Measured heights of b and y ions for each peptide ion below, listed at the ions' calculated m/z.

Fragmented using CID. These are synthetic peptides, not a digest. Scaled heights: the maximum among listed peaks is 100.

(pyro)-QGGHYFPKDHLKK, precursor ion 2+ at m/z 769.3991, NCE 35
275.208 5 y2
363.141 22 b4
388.292 3 y3
507.227 5 b9(2+)
525.351 33 y4
526.204 47 b5
575.757 3 b10(2+)
632.299 45 b11(2+)
640.378 8 y5
656.862 2 y10(2+)
673.273 57 b6
685.372 2 y11(2+)
696.346 100 b12(2+)
865.525 51 y7
898.421 5 b8
1012.594 23 y8
1013.448 48 b9
1150.506 7 b10
1175.657 8 y9
1263.591 14 b11
1391.686 2 b12

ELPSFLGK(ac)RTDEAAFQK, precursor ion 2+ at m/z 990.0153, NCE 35
340.187 1 b3
422.240 10 y3
493.277 9 y4
535.803 1 b9(2+)
564.314 11 y5
574.287 3 b5
586.327 1 b10(2+)
618.323 1 y10(2+)
643.841 2 b11(2+)
646.833 2 y11(2+)
687.371 4 b6
693.357 22 y6
703.375 5 y12(2+)
708.362 2 b12(2+)
744.393 10 b7
776.910 5 y13(2+)
779.399 7 b14(2+)
808.384 5 y7
820.426 4 y14(2+)
852.933 11 b15(2+)
868.952 100 y15(2+)
909.431 8 y8
914.498 7 b8
916.963 12 b16(2+)
925.494 36 y16(2+)
1065.532 12 y9
1070.599 6 b9
1171.647 3 b10
1235.638 3 y10
1286.674 37 b11
1292.659 19 y11
1405.743 8 y12
1415.717 20 b12
1486.754 11 b13
1552.812 2 y13
1557.791 22 b14
1639.844 2 y14
1704.859 22 b15
1736.897 3 y15
1832.918 6 b16

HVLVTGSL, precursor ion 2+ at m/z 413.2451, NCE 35
132.102 19 y1
219.134 10 y2
276.155 12 y3
347.698 29 b7(2+)
350.219 1 b3
377.203 35 y4
449.287 50 b4
476.271 2 y5
550.335 23 b5
589.356 1 y6
607.356 21 b6
694.388 100 b7

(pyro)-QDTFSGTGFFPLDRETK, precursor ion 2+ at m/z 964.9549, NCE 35
328.114 2 b3
377.203 1 y3
475.182 8 b4
503.272 1 y8(2+)
533.304 35 y4
562.214 8 b5
605.317 3 y10(2+)
619.236 2 b6
648.331 13 y5
655.841 5 y11(2+)
684.351 17 y12(2+)
720.284 9 b7
727.867 6 y13(2+)
761.415 7 y6
777.305 8 b8
801.402 14 y14(2+)
841.378 14 b15(2+)
851.925 66 y15(2+)
858.468 100 y7
891.902 2 b16(2+)
909.439 2 y16(2+)
924.373 11 b9
1005.536 37 y8
1071.442 4 b10
1152.605 9 y9
1168.495 1 b11
1209.626 23 y10
1310.674 6 y11
1367.695 8 y12
1454.727 5 y13
1552.707 2 b14
1681.749 10 b15
1782.797 3 b16

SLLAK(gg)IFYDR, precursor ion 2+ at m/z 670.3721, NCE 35
201.123 5 b2
290.146 12 y2
314.207 16 b3
357.184 2 y5(2+)
385.245 8 b4
453.209 49 y3
478.253 11 y6(2+)
513.772 25 y7(2+)
570.314 100 y8(2+)
600.278 65 y4
627.382 34 b5
713.362 62 y5
740.466 32 b6
887.535 33 b7
955.500 33 y6
1026.537 35 y7
1050.598 14 b8
1139.621 10 y8
1165.625 9 b9

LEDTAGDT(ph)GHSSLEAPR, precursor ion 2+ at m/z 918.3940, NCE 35
272.172 29 y2
343.209 72 y3
358.161 10 b3
448.733 4 y8(2+)
459.209 9 b4
472.251 40 y4
477.244 4 y9(2+)
530.246 17 b5
539.198 3 b10(2+)
567.751 7 y10(2+)
582.714 2 b11(2+)
585.336 38 y5
587.267 7 b6
625.264 9 y11(2+)
626.230 4 b12(2+)
653.775 21 y12(2+)
672.367 52 y6
682.772 15 b13(2+)
689.293 39 y13(2+)
702.294 34 b7
739.817 84 y14(2+)
747.293 7 b14(2+)
759.400 100 y7
782.812 7 b15(2+)
797.331 67 y15(2+)
831.338 5 b16(2+)
861.852 16 y16(2+)
883.308 18 b8
896.458 46 y8
940.330 2 b9
953.480 75 y9
1077.388 41 b10
1134.494 31 y10
1164.421 11 b11
1249.521 14 y11
1251.453 12 b12
1306.542 43 y12
1364.537 9 b13
1377.579 16 y13
1478.627 3 y14
1493.579 50 b14
1564.616 37 b15
1593.654 3 y15
1661.669 6 b16

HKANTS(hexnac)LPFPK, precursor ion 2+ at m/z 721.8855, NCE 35
244.166 14 y2
266.161 29 b2
301.189 2 y5(2+)
337.198 7 b3
391.234 2 y3
451.241 7 b4
478.246 3 b7(2+)
488.287 21 y4
496.769 2 y7(2+)
526.772 3 b8(2+)
552.289 48 b5
553.790 3 y8(2+)
600.306 3 b9(2+)
601.371 4 y5
648.833 3 b10(2+)
653.356 59 y10(2+)
891.482 6 y6
955.484 8 b7
992.530 6 y7
1106.573 25 y8
1177.610 100 y9
1199.605 27 b9
1305.705 4 y10

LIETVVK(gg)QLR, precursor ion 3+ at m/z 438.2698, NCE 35
175.119 5 y1
227.175 24 b2
288.203 6 y2
329.703 14 y4(2+)
356.218 4 b3
379.238 24 y5(2+)
416.262 16 y3
428.772 19 y6(2+)
449.274 1 b7(2+)
457.266 2 b4
479.296 11 y7(2+)
513.303 2 b8(2+)
543.817 100 y8(2+)
556.334 12 b5
600.359 17 y9(2+)
655.403 3 b6
658.399 10 y4
757.468 3 y5
856.536 1 y6